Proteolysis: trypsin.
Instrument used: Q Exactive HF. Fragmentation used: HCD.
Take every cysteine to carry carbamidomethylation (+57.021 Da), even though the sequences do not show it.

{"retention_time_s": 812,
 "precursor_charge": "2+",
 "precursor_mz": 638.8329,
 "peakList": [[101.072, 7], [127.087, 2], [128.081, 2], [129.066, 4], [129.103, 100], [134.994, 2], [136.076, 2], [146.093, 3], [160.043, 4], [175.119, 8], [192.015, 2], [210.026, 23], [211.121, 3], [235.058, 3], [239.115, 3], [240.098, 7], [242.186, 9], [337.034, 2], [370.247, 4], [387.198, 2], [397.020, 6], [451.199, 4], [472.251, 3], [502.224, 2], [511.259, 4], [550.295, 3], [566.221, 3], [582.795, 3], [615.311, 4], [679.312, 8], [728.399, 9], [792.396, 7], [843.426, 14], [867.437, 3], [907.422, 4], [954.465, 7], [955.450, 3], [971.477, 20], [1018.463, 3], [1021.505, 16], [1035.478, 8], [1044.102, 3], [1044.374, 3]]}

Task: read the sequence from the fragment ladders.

The precursor, m/z 638.8329 with charge state 2+, has neutral mass 1275.651 Da.

The y ions, taken from the C-terminus, build up from water plus a proton (19.018):
y1 175.119: +156.101 = R
y3 451.199: +276.080 = a gap that could be E + M(+15.99)
y4 566.221: +115.022 = D
y5 679.312: +113.091 = L/I
y6 792.396: +113.084 = L/I
y7 907.422: +115.026 = D
y8 1035.478: +128.056 = Q
Final y -> MH+: 241.18 = a gap that could be K + L/I

Reading the b ions from the N-terminus, with a proton (1.007) as the start:
b2 242.186: +241.179 = a gap that could be K + L/I
b3 370.247: +128.061 = Q

That gives [gap 241.179]QDLLD[gap 276.080]R; these steps do not settle the rest. Leu and Ile weigh the same, so both are written L.

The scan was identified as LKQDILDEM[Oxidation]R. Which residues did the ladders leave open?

LK accounts for the 241.179 gap (calc. 241.179).
EM[Oxidation] accounts for the 276.080 gap (calc. 276.078).
Total: 1275.649 Da calculated, 1275.651 Da from the precursor.

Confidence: almost certain
Fragment annotation: imm(Q) = 101.07; y(1) = 175.12; b(2) = 242.19; b(3) = 370.25; y(3)-CH4SO = 387.20; y(3) = 451.20; y(4)-CH4SO = 502.22; y(4) = 566.22; y(5)-CH4SO = 615.31; y(5) = 679.31; y(6)-CH4SO = 728.40; y(6) = 792.40; y(7)-CH4SO = 843.43; y(7) = 907.42; y(8)-CH4SO = 971.48; y(8)-NH3 = 1018.46; y(8) = 1035.48